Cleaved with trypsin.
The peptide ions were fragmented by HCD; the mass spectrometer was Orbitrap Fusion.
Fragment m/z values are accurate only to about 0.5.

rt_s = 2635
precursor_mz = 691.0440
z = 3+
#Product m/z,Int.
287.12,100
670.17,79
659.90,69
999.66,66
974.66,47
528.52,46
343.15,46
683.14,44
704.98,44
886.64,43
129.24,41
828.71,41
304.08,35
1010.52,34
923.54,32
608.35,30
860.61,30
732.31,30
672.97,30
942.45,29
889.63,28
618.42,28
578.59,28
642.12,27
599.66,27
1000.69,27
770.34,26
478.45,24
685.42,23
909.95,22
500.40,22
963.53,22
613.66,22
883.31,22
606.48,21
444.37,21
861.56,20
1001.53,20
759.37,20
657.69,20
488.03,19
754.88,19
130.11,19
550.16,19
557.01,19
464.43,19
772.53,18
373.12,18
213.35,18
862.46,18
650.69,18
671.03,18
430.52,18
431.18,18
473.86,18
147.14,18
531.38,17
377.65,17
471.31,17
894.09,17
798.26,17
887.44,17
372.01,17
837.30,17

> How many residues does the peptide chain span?
The peptide is 19 residues long.

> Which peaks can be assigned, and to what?
147.14 [y1], 343.15 [y3], 471.31 [y4], 528.52 [y5], 886.64 [y8], 999.66 [y9], 500.40 [y9 2+], 550.16 [y10 2+], 606.48 [y11 2+], 942.45 [y17 2+], 657.69 [y18 3+], 304.08 [b3], 860.61 [b8], 772.53 [b14 2+], 129.24 [y1-H2O], 478.45 [b9-H2O 2+], 861.56 [b8 isotope], 1000.69 [y9 isotope]

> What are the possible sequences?
TSDLKPAM(ox)LVLDQDGKPVK
Confidence: 99%

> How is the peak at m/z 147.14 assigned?
m/z 147.14: y1, the last residue (K), charge 1+.

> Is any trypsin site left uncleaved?
Zero missed sites.

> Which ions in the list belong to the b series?
b3, b8 and b14.

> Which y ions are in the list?
y1, y3, y4, y5, y8, y9, y10, y11, y17 and y18.